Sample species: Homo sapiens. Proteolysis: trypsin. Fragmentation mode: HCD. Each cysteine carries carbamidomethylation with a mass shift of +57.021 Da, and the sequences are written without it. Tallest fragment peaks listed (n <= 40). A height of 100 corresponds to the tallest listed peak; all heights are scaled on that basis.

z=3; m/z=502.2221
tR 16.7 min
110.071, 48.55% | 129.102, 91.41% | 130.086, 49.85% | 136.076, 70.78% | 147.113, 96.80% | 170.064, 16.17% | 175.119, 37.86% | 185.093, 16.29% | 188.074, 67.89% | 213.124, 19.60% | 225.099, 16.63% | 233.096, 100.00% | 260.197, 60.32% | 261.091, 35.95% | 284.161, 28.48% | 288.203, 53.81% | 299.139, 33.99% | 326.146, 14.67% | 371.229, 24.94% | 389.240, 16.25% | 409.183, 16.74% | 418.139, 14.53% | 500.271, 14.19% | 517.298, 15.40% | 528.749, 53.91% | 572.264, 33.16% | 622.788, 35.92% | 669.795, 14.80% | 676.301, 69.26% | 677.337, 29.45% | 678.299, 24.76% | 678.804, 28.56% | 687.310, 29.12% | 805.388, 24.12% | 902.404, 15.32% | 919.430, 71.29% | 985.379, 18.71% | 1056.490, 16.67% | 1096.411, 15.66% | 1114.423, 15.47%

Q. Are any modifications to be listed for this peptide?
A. No, none.

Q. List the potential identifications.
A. METSHNQCQELK
Confidence: 0.99

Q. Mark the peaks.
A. {"233.096": "a2", "147.113": "y1", "129.102": "y1-H2O", "919.430": "y7", "260.197": "y2", "528.749": "y8++", "130.086": "y1-NH3", "110.071": "H immonium", "261.091": "b2", "622.788": "y10++", "572.264": "y9++", "687.310": "y11++", "678.804": "y11-H2O++ iso1", "371.229": "y3-H2O", "678.299": "y11-H2O++", "805.388": "y6", "1056.490": "y8", "225.099": "int. SH", "389.240": "y3", "517.298": "y4", "902.404": "y7-NH3", "326.146": "int. TSH", "418.139": "int. CQE", "500.271": "y4-NH3"}